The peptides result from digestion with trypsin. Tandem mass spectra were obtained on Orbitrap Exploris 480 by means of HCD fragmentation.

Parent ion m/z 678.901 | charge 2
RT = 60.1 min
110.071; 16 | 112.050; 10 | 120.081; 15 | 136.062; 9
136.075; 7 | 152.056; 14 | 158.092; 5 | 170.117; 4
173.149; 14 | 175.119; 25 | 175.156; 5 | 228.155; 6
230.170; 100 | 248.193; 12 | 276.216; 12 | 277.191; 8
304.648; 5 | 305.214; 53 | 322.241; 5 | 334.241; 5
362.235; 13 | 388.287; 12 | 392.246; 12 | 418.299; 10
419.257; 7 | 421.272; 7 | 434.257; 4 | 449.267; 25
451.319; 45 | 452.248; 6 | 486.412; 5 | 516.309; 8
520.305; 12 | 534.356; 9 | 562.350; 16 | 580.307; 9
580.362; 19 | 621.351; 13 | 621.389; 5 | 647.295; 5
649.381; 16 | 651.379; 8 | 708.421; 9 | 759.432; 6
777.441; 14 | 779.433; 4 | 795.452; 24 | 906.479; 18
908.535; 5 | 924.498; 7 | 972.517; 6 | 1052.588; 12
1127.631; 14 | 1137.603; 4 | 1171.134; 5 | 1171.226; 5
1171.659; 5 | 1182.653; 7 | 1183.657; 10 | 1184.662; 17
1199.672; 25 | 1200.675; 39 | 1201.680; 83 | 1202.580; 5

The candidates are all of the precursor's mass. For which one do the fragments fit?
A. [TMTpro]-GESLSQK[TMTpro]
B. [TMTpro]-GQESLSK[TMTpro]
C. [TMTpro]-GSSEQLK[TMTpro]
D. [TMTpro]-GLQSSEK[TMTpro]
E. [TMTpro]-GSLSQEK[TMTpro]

Chosen: E ([TMTpro]-GSLSQEK[TMTpro]). Number of matched b and y ions: 3 for A, 4 for B, 5 for C, 5 for D and 11 for E.

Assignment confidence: firm, 99%
Interpreted peaks:
305.214 cleaved tag
334.241 a1
362.235 b1
421.272 a2
449.267 b2
451.319 y1
534.356 a3
562.350 b3
580.362 y2
621.389 a4
649.381 b4
708.421 y3
759.432 b5-H2O
777.441 b5
795.452 y4
906.479 b6
908.535 y5